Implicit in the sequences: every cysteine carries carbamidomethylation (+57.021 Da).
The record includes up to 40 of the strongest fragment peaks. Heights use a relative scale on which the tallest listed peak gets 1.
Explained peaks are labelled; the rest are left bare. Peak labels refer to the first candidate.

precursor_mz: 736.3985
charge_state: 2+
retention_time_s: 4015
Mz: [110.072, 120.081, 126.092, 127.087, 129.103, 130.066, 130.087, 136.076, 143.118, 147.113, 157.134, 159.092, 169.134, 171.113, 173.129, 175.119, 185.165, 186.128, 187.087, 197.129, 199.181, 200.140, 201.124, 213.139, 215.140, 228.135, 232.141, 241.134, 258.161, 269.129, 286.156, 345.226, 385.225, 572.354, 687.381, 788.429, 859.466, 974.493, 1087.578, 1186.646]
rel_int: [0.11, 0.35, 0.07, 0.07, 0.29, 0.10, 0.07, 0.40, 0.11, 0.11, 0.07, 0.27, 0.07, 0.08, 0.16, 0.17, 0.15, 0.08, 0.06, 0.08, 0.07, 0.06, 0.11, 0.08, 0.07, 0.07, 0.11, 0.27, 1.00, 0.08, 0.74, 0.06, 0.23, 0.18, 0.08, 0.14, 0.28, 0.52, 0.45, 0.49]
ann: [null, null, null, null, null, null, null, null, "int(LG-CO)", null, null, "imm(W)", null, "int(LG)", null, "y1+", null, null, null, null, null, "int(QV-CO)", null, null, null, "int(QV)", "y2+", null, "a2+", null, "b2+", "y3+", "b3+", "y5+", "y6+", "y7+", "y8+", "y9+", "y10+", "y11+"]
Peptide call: WVVIDATDQVLGR
P(correct): 0.99
Molecular formula: C66H106N18O20 | Precursor error: -0.4 ppm | Cleavages seen: 10 of 12 | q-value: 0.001 | Observed mass: 1470.782 Da

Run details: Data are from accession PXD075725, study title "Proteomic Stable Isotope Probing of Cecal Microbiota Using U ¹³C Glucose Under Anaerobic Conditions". Recorded for this sample: organism: mouse cecal microbiota; treatment: 100% U-13C glucose labelling; medium: deoxygenated M9 medium with 0.3 g/L sodium thioglycolate; setting: anaerobic incubation. Digestion: trypsin. The fragmentation method was HCD, and the measurements were made on Orbitrap Fusion Lumos.